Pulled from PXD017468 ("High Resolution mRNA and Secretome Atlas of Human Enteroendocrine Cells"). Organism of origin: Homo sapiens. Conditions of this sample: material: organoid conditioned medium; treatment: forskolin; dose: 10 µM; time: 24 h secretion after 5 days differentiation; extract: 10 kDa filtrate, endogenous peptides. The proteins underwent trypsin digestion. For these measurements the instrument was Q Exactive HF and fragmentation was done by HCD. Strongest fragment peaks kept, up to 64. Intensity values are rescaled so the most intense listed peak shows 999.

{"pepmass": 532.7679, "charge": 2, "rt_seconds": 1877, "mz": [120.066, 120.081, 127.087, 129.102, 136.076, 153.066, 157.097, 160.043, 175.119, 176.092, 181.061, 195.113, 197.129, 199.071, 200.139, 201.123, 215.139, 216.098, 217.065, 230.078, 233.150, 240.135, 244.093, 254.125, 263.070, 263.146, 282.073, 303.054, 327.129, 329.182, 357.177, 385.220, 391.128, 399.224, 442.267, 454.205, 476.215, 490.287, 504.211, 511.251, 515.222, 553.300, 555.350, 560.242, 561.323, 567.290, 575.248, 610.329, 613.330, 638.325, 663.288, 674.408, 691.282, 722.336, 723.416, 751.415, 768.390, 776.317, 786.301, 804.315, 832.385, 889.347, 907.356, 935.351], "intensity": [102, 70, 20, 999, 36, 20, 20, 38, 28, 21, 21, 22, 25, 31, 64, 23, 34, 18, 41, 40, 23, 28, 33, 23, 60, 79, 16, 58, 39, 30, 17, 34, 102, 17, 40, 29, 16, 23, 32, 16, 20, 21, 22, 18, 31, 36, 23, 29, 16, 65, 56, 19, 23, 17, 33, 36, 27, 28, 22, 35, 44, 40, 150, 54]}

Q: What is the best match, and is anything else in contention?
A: M[Oxidation]DQLAKELT, probability 99%

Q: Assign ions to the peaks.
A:
120.066 y1
233.150 y2
490.287 y4
561.323 y5
674.408 y6
263.070 b2
391.128 b3
504.211 b4
575.248 b5
832.385 b7
215.139 y2-H2O
199.071 b2-CH4SO
327.129 b3-CH4SO
511.251 b5-CH4SO
768.390 b7-CH4SO
476.215 a4